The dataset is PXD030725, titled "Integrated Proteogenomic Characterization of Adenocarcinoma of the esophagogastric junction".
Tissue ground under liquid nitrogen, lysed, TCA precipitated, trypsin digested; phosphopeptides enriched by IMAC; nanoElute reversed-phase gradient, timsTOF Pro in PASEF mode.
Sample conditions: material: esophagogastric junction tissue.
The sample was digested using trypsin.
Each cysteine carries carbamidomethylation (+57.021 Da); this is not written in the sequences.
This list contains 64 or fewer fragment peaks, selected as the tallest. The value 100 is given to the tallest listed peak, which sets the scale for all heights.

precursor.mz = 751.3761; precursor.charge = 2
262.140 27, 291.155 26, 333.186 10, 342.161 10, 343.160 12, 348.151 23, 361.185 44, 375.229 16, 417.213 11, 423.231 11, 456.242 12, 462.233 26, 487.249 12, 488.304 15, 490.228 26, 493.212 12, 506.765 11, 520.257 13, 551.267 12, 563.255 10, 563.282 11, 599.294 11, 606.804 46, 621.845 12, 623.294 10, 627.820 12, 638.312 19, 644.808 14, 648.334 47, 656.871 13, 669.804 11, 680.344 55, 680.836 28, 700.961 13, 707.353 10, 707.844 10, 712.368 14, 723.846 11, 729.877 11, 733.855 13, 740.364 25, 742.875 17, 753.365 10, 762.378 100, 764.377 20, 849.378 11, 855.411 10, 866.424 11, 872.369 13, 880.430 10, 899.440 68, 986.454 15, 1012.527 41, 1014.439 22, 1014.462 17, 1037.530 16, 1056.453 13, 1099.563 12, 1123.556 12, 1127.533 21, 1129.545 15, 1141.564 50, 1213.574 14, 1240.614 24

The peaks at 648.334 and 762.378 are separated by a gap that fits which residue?
The gap amounts to 114.044; the matching residue is asparagine (N) at residue mass 114.043.

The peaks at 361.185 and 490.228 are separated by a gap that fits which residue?
The gap amounts to 129.043; the matching residue is glutamate (E) at residue mass 129.043.

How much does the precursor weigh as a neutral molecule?
1500.738 Da = 2 × (m/z − 1.00728).

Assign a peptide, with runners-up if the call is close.
AAFAELHNCIIDK, 0.99

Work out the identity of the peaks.
262.140 → y2
375.229 → y3
488.304 → y4
648.334 → y5
762.378 → y6
899.440 → y7
1012.527 → y8
506.765 → y8^2
1141.564 → y9
606.804 → y10^2
680.344 → y11^2
361.185 → b4
490.228 → b5
740.364 → b7
1014.439 → b9
1127.533 → b10
1240.614 → b11
1123.556 → y9-H2O
707.353 → y12-NH3^2
669.804 → b12-NH3^2
462.233 → a5
986.454 → a9
742.875 → precursor-NH3^2

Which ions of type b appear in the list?
b4, b5, b7, b9, b10 and b11.

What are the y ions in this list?
y2, y3, y4, y5, y6, y7, y8, y9, y10 and y11.

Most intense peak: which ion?
m/z 762.378 = y6; the last 6 residues (NCIIDK), charge 1+.

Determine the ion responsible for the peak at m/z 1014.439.
m/z 1014.439 is assigned as b9, that is, the first 9 residues (AAFAELHNC), charge 1+.